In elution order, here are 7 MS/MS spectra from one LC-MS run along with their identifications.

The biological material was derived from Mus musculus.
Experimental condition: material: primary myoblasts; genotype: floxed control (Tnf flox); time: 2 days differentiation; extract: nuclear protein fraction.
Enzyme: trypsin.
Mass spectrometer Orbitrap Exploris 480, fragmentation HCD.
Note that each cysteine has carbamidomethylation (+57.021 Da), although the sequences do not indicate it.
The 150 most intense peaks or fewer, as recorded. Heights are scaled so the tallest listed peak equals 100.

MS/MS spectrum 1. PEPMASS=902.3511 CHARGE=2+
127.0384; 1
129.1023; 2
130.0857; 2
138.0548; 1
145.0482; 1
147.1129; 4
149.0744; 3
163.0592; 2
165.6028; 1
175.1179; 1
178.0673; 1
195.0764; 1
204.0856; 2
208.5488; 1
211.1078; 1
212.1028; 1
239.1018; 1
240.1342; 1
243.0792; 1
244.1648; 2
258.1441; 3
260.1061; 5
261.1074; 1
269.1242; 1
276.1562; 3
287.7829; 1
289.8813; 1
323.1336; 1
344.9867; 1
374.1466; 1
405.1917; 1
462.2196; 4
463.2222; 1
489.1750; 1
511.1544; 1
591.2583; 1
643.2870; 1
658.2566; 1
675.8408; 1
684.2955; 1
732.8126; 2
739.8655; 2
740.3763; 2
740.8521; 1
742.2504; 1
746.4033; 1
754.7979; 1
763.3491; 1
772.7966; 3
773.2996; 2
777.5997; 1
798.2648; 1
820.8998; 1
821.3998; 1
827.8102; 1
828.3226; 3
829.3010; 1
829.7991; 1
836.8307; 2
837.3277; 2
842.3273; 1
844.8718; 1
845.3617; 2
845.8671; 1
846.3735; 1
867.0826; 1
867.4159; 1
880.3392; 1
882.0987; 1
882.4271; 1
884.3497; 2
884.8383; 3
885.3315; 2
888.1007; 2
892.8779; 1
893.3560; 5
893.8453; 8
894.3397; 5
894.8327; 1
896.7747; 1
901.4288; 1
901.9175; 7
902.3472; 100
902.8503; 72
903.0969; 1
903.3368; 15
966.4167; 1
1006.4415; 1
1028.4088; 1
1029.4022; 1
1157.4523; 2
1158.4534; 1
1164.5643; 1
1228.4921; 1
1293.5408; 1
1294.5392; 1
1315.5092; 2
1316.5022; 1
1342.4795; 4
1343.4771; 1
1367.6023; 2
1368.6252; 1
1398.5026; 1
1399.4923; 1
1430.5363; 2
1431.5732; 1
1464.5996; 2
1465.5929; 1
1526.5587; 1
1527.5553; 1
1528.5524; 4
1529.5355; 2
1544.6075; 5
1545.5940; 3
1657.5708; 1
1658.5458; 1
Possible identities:
#1 MQNDSAENETAEGEEK with a sodium ion in place of a proton (+21.982 Da); the site is not settled 90%
Protein: Caldesmon 1 (Cald1, E9QA15) | Observed mass: 1802.688 Da
Fragment matches:
ion	m/z
y1-H2O	129.1023
y1-NH3	130.0857
y1	147.1129
b2-NH3	243.0792
y2-H2O	258.1441
b2	260.1061
b2+i	261.1074
y2	276.1562
b3	374.1466
y3	405.1917
y4	462.2196
y4+i	463.2222
b4	489.1750
y5	591.2583
y12^2	658.2566
y7	763.3491
y14^2	772.7966
y14^2+i	773.2996
b7	798.2648
y15-H2O^2	827.8102
y15-NH3^2	828.3226
y15^2	836.8307
y15^2+i	837.3277
precursor-H2O^2	893.3560
precursor-NH3^2	893.8453
precursor-NH3^2+i	894.3397
precursor^2	902.3472
precursor^2+i	902.8503
y9	1006.4415
y10	1157.4523
y10+i	1158.4534
y11	1228.4921
y12	1315.5092
y12+i	1316.5022
b12	1342.4795
b12+i	1343.4771
b13	1399.4923
y13	1430.5363
y14-H2O	1526.5587
y14-NH3	1527.5553
b14	1528.5524
y14	1544.6075
b15	1657.5708

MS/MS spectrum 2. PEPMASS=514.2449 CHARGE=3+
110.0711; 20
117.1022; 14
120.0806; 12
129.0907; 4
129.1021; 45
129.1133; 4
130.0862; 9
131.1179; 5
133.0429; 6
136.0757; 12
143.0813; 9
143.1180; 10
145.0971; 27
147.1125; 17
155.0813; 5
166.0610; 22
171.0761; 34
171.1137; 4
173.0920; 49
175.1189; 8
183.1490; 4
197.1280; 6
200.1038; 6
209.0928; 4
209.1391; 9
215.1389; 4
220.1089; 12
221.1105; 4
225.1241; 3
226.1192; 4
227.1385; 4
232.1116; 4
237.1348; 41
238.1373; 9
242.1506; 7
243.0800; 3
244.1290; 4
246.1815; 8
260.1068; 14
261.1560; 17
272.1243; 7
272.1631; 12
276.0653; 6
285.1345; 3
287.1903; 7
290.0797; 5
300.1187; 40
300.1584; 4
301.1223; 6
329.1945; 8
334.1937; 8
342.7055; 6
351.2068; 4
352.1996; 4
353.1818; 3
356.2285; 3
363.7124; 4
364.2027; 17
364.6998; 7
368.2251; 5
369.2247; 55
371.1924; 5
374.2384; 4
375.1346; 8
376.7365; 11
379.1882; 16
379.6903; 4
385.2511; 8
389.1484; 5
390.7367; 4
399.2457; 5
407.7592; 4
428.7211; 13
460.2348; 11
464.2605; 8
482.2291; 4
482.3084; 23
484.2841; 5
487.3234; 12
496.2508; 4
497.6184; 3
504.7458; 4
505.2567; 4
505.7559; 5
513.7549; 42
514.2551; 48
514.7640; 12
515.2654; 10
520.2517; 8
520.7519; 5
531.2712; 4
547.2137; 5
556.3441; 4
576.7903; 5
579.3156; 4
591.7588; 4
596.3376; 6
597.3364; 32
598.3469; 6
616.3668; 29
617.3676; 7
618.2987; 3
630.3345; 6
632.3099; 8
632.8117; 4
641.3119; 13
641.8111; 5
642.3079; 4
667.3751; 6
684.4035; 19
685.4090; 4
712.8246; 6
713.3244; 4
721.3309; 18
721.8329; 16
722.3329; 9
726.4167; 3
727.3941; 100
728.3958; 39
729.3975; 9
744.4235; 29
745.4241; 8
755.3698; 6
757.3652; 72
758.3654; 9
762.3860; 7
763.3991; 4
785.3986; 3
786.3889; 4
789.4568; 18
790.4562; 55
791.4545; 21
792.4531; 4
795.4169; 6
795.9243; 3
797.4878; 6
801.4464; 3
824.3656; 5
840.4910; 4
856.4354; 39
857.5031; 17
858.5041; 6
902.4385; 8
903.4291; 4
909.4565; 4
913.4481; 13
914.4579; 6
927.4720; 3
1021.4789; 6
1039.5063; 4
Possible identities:
#1 VCEIHFHEIN[+0.9840]NK 85%
Calculated monoisotopic mass: 1539.7140 Da | Cleavages seen: 8 of 11 | Observed mass: 1539.713 Da
Fragment matches:
ion	m/z
immonium H	110.0711
immonium F	120.0806
y1-H2O	129.1021
y1-NH3	130.0862
immonium C(cam)	133.0429
y1	147.1125
a2	232.1116
y2-NH3	244.1290
b2	260.1068
y2	261.1560
b3	389.1484
y8^2	520.2517
y8^2+i	520.7519
y9^2	576.7903
y10-H2O^2	632.3099
y10-H2O^2+i	632.8117
y10^2	641.3119
y10^2+i	641.8111
y10^2+2i	642.3079
y11-NH3^2	712.8246
y11-NH3^2+i	713.3244
y11^2	721.3309
y11^2+i	721.8329
y11^2+2i	722.3329
y6	755.3698
y7	902.4385
y8-H2O	1021.4789
y8	1039.5063

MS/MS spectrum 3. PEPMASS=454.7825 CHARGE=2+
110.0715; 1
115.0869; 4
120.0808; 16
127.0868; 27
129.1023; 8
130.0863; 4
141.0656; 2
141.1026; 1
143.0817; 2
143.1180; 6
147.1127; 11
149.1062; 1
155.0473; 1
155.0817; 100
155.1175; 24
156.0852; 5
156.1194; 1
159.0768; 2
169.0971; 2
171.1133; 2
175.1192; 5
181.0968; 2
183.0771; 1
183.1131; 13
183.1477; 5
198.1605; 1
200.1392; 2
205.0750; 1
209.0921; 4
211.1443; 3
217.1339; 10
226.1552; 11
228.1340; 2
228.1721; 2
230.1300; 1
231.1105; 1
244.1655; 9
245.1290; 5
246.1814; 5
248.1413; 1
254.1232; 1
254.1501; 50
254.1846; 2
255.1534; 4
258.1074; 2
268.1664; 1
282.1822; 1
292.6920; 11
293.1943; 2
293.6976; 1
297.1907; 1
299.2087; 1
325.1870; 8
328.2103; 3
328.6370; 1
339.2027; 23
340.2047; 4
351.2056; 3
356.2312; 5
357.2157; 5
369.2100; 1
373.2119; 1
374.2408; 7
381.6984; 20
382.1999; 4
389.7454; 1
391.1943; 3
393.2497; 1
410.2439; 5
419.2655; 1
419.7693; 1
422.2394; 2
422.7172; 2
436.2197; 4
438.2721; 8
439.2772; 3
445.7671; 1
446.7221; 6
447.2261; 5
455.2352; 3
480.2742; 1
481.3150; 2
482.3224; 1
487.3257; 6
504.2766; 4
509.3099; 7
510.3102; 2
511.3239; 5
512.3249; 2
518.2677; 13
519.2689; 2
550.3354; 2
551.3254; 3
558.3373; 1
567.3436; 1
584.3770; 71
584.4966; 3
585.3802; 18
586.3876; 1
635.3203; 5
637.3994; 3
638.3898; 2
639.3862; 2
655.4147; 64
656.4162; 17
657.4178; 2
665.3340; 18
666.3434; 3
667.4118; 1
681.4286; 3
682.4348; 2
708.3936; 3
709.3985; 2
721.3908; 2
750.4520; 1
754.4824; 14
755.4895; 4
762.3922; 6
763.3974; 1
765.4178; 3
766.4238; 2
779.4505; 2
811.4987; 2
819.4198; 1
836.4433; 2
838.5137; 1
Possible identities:
#1 [+26.0157]-AGVAPLQVK 90%
Calculated monoisotopic mass: 907.5491 Da | Cleavages seen: 8 of 8 | Protein: Filamin-A (Flna, Q8BTM8) | Observed mass: 907.550 Da
Fragment matches:
ion	m/z
a2	127.0868
y1-H2O	129.1023
y1-NH3	130.0863
AP-CO internal	141.1026
VA-CO internal	143.1180
y1	147.1127
b2	155.0817
b2+i	156.0852
AP internal	169.0971
VA internal	171.1133
PL-CO internal	183.1477
QV-CO internal	200.1392
PL internal	211.1443
a3	226.1552
QV internal	228.1340
y2-H2O	228.1721
y4^2	244.1655
y2	246.1814
b3	254.1501
b3+i	255.1534
VAP internal	268.1664
APL internal	282.1822
y5^2	292.6920
y5^2+i	293.1943
y5^2+2i	293.6976
a4	297.1907
b4	325.1870
y6^2	328.2103
PLQ internal	339.2027
PLQ internal+i	340.2047
y3-H2O	356.2312
y3-NH3	357.2157
y3	374.2408
b5	422.2394
PLQV internal	438.2721
PLQV internal+i	439.2772
y4	487.3257
y5	584.3770
y5+i	585.3802
y5+2i	586.3876
y6-NH3	638.3898
y6	655.4147
y6+i	656.4162
y6+2i	657.4178
y7	754.4824
y7+i	755.4895
y8	811.4987

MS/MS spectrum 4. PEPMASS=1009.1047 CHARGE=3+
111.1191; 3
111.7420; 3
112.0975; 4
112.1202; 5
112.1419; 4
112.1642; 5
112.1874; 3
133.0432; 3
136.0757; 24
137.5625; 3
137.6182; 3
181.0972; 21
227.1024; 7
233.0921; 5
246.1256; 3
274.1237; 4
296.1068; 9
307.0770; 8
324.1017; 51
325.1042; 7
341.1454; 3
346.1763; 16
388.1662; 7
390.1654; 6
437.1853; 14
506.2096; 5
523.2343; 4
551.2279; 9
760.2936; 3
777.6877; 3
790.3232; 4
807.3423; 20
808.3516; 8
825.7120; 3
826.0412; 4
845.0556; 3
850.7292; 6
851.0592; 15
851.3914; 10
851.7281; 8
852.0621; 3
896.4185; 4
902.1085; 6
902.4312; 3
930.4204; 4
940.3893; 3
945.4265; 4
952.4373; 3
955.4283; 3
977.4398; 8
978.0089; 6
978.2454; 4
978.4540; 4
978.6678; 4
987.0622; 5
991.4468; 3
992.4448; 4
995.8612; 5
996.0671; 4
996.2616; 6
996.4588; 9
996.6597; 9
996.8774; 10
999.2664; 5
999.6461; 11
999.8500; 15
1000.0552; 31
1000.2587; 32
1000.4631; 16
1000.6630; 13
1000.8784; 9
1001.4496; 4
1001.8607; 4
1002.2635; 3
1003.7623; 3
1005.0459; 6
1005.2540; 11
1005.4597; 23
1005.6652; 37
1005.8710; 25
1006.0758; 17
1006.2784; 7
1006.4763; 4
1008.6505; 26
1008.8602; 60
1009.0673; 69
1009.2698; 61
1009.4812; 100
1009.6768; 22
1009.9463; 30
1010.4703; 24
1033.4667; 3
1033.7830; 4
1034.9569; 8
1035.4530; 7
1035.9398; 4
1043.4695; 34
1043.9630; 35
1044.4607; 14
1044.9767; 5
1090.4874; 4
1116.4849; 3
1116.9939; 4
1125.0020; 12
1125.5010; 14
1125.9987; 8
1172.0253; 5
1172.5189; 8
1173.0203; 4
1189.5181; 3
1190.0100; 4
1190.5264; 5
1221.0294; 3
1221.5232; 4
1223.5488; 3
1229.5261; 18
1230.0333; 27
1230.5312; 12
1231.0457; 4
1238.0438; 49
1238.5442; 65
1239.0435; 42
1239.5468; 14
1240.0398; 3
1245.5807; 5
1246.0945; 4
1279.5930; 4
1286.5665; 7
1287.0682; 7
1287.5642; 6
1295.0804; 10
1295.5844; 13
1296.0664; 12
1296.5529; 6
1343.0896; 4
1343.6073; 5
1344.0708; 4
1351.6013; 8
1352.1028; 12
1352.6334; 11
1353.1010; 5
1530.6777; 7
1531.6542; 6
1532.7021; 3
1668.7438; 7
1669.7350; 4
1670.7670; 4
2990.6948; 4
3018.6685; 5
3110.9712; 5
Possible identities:
#1 YCLNPEYPELSEPTHNHHPHNYYN 90%
Calculated monoisotopic mass: 3024.2886 Da | Cleavages seen: 10 of 23 | Protein: Calponin-1 (Cnn1, Q08091) | Observed mass: 3024.292 Da
Fragment matches:
ion	m/z
immonium C(cam)	133.0432
immonium Y	136.0757
a2	296.1068
b2	324.1017
b2+i	325.1042
NPE internal	341.1454
CLN internal	388.1662
PEY internal	390.1654
b3	437.1853
a4	523.2343
b4	551.2279
b6-NH3	760.2936
y6-NH3	790.3232
y6	807.3423
y6+i	808.3516
y15^2	930.4204
b7	940.3893
y17-NH3^2	1034.9569
y17-NH3^2+i	1035.4530
y17^2	1043.4695
y17^2+i	1043.9630
y17^2+2i	1044.4607
y18-NH3^2	1116.4849
y18-NH3^2+i	1116.9939
y18^2	1125.0020
y18^2+i	1125.5010
y18^2+2i	1125.9987
y19^2	1189.5181
y19^2+i	1190.0100
y20-NH3^2	1229.5261
y20-NH3^2+i	1230.0333
y20-NH3^2+2i	1230.5312
y20^2	1238.0438
y20^2+i	1238.5442
y20^2+2i	1239.0435
y20^2+3i	1239.5468
b10	1279.5930
y21-NH3^2	1286.5665
y21-NH3^2+i	1287.0682
y21-NH3^2+2i	1287.5642
y21^2	1295.0804
y21^2+i	1295.5844
y22-NH3^2	1343.0896
y22^2	1351.6013
y22^2+i	1352.1028
y12	1530.6777

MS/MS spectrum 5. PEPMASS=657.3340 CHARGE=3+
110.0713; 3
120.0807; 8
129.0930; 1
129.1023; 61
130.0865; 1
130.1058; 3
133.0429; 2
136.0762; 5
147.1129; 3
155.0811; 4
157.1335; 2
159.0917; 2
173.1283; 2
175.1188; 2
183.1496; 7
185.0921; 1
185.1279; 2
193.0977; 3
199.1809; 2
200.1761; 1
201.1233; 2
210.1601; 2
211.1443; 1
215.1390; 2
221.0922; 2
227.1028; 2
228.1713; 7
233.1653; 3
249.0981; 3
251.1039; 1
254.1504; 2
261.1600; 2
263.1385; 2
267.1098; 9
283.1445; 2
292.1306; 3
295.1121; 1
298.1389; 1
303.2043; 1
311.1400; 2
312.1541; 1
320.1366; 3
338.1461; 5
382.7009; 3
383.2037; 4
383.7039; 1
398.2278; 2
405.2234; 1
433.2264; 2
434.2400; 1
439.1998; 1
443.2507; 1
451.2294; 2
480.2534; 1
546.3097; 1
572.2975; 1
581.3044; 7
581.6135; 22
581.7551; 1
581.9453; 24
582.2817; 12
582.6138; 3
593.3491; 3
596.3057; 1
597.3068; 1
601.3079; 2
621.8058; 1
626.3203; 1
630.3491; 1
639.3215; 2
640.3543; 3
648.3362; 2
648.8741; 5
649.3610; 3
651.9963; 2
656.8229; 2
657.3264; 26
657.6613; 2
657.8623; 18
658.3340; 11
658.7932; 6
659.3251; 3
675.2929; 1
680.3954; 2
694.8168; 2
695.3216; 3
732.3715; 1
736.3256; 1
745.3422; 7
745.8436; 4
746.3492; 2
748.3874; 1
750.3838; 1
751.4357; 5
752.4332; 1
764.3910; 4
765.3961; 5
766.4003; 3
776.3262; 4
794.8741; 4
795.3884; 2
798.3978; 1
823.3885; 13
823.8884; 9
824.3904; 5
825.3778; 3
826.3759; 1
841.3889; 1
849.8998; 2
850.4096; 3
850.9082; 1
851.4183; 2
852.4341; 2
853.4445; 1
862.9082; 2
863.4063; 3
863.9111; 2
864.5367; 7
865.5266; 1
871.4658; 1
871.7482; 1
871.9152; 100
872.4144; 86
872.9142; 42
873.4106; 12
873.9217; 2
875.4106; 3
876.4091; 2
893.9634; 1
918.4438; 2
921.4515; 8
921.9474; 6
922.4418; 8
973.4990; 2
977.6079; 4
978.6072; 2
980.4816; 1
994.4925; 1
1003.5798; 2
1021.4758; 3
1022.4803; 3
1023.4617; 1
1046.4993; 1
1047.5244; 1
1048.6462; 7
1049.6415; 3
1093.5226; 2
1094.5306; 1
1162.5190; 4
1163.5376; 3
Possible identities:
#1 KVPGVTAIELDEDTGTFR plus a sodium ion in place of a proton (+21.982 Da), site not determined 90%
Protein: RNA-binding protein FXR1 (Fxr1, Q61584) | Observed mass: 1968.980 Da
Fragment matches:
ion	m/z
immonium F	120.0807
y1	175.1188
a2	200.1761
b2-H2O	210.1601
b2-NH3	211.1443
b2	228.1713
VPG internal	254.1504
y3-H2O	405.2234
y4	480.2534
y5	581.3044
y16^3	581.6135
y16^3+i	581.9453
y16^3+2i	582.2817
y16^3+3i	582.6138
y12^2	694.8168
y12^2+i	695.3216
y13^2	745.3422
y13^2+i	745.8436
y13^2+2i	746.3492
y14^2	794.8741
y15^2	823.3885
y15^2+i	823.8884
y15^2+2i	824.3904
y7	825.3778
y7+i	826.3759
y16-H2O^2	862.9082
y16-H2O^2+i	863.4063
y16-H2O^2+2i	863.9111
y16^2	871.9152
y16^2+i	872.4144
y16^2+2i	872.9142
y16^2+3i	873.4106
y17^2	921.4515
y17^2+i	921.9474
y17^2+2i	922.4418

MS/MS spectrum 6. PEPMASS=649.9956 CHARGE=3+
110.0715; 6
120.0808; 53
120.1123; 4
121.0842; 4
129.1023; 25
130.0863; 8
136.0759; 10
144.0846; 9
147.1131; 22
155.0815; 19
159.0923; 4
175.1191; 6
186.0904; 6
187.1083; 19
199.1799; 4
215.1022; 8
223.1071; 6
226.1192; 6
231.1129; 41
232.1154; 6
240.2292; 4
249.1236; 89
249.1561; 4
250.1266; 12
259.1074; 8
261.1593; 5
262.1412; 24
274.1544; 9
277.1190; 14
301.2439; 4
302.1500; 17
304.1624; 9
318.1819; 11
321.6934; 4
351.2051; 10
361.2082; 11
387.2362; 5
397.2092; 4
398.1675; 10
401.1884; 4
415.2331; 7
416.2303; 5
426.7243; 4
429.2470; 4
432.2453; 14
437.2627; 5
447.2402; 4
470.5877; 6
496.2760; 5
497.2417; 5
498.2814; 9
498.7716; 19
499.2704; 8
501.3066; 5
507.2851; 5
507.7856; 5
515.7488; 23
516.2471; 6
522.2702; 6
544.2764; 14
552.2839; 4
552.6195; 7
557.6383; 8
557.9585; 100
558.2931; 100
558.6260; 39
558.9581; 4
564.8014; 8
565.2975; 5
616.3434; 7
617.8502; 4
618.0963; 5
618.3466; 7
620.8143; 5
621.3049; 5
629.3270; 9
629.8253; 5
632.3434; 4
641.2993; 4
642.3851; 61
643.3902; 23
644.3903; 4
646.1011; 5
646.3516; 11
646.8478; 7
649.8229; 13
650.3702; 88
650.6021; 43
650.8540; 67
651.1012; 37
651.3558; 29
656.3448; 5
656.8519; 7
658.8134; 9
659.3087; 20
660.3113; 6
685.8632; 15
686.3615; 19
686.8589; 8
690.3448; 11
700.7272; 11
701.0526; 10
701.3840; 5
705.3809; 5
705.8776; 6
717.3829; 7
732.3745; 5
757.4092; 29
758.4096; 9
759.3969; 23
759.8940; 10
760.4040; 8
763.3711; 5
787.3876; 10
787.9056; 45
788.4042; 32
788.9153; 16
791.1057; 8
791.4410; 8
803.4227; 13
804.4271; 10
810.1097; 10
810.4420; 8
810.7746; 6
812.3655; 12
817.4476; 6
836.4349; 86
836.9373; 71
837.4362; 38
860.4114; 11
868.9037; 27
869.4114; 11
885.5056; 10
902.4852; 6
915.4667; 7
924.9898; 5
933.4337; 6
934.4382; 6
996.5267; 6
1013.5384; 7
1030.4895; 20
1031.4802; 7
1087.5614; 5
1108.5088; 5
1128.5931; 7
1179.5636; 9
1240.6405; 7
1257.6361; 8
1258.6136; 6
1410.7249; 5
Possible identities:
#1 EFPGFLEN[+0.9840]QKDPLAVDK 98%
Calculated monoisotopic mass: 1946.9626 Da | Cleavages seen: 14 of 16 | Protein: Protein S100-A10 (S100a10, P08207) | Observed mass: 1946.965 Da
Fragment matches:
ion	m/z
immonium F	120.0808
immonium F+i	121.0842
y1-H2O	129.1023
y1-NH3	130.0863
y1	147.1131
PG internal	155.0815
VD-CO internal	187.1083
VD internal	215.1022
a2	249.1236
a2+i	250.1266
b2-H2O	259.1074
FL internal	261.1593
y2	262.1412
b2	277.1190
FPG internal	302.1500
GFL internal	318.1819
y6^2	321.6934
y3	361.2082
DPLA internal	397.2092
PGFL internal	415.2331
y4	432.2453
PLAVD internal	496.2760
y9-H2O^2	498.2814
y9-NH3^2	498.7716
y9-NH3^2+i	499.2704
y9^2	507.2851
y9^2+i	507.7856
PGFLE internal	544.2764
y15^3	557.9585
y15^3+i	558.2931
y15^3+2i	558.6260
y15^3+3i	558.9581
y10^2	564.8014
y11-NH3^2	620.8143
y11^2	629.3270
y11^2+i	629.8253
y6	642.3851
y6+i	643.3902
y6+2i	644.3903
PGFLEN[+0.9840] internal	659.3087
PGFLEN[+0.9840] internal+i	660.3113
y12^2	685.8632
y12^2+i	686.3615
y12^2+2i	686.8589
y7	757.4092
y7+i	758.4096
y13^2	759.3969
y13^2+i	759.8940
y14^2	787.9056
y14^2+i	788.4042
y15^2	836.4349
y15^2+i	836.9373
y15^2+2i	837.4362
y8	885.5056
y9-NH3	996.5267
y10	1128.5931
y11	1257.6361

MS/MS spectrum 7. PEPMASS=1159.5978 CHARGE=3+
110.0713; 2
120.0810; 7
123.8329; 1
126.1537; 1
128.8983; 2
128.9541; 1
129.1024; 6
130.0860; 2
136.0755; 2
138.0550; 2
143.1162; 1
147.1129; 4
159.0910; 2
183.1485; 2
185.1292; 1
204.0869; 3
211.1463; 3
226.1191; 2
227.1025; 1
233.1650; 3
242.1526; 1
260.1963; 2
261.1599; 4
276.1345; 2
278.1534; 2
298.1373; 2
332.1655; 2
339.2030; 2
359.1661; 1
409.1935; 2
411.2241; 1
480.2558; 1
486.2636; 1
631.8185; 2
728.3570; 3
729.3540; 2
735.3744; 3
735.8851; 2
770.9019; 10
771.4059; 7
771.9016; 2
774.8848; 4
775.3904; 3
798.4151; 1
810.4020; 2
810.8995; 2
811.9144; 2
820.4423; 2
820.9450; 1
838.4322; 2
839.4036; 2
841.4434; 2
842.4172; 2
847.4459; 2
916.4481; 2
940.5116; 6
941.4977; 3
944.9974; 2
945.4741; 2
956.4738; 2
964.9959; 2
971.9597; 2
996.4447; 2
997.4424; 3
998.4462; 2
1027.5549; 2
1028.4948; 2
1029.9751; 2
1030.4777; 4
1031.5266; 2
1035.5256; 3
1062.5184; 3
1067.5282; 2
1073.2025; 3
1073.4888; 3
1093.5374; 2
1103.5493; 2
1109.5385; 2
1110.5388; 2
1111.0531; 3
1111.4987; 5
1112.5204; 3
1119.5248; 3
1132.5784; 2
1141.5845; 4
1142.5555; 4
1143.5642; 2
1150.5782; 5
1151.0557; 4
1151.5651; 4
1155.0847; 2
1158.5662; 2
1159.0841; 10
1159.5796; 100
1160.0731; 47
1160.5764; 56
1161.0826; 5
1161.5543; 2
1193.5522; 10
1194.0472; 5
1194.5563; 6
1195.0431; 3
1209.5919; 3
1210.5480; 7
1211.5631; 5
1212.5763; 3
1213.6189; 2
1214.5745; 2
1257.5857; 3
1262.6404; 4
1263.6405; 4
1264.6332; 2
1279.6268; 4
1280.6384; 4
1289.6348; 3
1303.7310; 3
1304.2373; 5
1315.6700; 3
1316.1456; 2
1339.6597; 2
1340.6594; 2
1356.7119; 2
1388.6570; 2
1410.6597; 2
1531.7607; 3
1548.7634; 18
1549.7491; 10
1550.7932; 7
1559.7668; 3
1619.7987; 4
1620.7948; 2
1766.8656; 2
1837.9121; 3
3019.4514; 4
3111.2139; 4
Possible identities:
#1 KSSQPEALVSLTNNAVAFAPLQTLTDEEIMMK 99%
Calculated monoisotopic mass: 3475.7579 Da | Cleavages seen: 15 of 31 | Protein: Short/branched chain specific acyl-CoA dehydrogenase, mitochondrial (Acadsb, Q9DBL1) | Observed mass: 3475.772 Da
Fragment matches:
ion	m/z
immonium F	120.0810
y1-H2O	129.1024
y1-NH3	130.0860
y1	147.1129
y2	278.1534
PEA internal	298.1373
PLQ internal	339.2030
y3	409.1935
PEAL internal	411.2241
b7	728.3570
b7+i	729.3540
b14^2	735.3744
b15^2	770.9019
b15^2+i	771.4059
b15^2+2i	771.9016
y13^2	774.8848
y13^2+i	775.3904
y14^2	810.4020
y14^2+i	810.8995
b16-NH3^2	811.9144
b16^2	820.4423
b16^2+i	820.9450
b8	841.4434
b17-NH3^2	847.4459
b9	940.5116
b19^2	964.9959
y8	996.4447
b10	1027.5549
y9	1109.5385
y9+i	1110.5388
y10-NH3	1193.5522
y10-NH3+i	1194.5563
y13-NH3	1531.7607
y13	1548.7634
y14	1619.7987
y14+i	1620.7948
y15	1766.8656
y16	1837.9121